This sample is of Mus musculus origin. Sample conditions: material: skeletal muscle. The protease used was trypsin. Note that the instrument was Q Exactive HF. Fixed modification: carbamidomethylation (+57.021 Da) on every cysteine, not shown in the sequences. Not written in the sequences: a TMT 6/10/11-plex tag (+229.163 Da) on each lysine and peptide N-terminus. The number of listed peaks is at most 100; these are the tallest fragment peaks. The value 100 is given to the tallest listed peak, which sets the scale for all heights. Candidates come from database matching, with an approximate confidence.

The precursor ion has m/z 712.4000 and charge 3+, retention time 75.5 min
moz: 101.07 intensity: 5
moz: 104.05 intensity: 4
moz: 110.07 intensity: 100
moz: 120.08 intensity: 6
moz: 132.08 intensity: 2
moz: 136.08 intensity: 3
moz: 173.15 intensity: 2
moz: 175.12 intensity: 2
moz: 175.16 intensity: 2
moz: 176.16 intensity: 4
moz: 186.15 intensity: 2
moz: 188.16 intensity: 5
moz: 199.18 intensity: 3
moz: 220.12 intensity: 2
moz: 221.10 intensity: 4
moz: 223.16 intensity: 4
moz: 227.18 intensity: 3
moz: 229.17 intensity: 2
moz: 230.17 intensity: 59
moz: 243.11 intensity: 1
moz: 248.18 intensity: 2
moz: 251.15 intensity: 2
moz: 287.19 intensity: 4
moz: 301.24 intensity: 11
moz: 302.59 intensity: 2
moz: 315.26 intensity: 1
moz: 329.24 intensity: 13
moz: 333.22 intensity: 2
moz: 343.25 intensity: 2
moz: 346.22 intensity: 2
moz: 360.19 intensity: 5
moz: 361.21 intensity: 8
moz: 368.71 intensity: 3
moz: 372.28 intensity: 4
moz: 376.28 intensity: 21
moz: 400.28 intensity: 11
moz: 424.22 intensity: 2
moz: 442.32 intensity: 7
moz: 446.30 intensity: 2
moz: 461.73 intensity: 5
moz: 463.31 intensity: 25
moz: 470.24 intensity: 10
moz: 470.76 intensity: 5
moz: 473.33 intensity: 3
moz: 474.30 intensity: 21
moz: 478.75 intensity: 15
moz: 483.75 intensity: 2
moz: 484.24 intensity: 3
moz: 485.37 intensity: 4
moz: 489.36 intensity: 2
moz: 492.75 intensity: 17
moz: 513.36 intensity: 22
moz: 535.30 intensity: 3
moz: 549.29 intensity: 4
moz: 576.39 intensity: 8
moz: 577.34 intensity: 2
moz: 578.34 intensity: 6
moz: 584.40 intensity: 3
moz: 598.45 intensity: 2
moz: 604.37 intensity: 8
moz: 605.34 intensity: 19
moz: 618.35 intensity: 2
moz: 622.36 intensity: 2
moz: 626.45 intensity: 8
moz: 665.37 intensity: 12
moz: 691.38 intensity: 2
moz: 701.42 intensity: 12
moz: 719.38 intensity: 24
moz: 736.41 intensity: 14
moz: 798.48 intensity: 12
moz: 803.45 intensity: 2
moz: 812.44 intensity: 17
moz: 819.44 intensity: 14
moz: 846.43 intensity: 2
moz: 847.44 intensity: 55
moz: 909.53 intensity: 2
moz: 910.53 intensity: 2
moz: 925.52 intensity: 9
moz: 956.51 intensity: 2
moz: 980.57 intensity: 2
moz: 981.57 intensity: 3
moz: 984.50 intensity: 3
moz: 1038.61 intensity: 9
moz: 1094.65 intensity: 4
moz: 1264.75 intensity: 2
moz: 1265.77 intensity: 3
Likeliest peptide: MLMNQHILIFSDSK
Reliability: confident
Molecular formula: C90[13C]8H161N21[15N]2O25S2; Monoisotopic mass: 2134.1684 Da; Bonds covered: 13 of 13; Protein: [Pyruvate dehydrogenase (acetyl-transferring)] kinase isozyme 4, mitochondrial (Pdk4, O70571); Organism: Mus musculus; Measured neutral mass: 2134.178 Da; Residues the ladder does not order: none
Fragment assignments:
mz,ion
376.28,y1
463.31,y2
578.34,y3
665.37,y4
812.44,y5
925.52,y6
1038.61,y7
361.21,b1
474.30,b2
605.34,b3
719.38,b4
847.44,b5
984.50,b6
492.75,b6²⁺
549.29,b7²⁺
483.75,b6-H2O²⁺
484.24,b6-NH3²⁺
333.22,a1
446.30,a2
577.34,a3
691.38,a4
819.44,a5
956.51,a6
199.18,internal IL-CO
223.16,internal HI-CO
227.18,internal IL
243.11,internal NQ
251.15,internal HI
101.07,immonium Q
104.05,immonium M
110.07,immonium H
120.08,immonium F
230.17,intact tag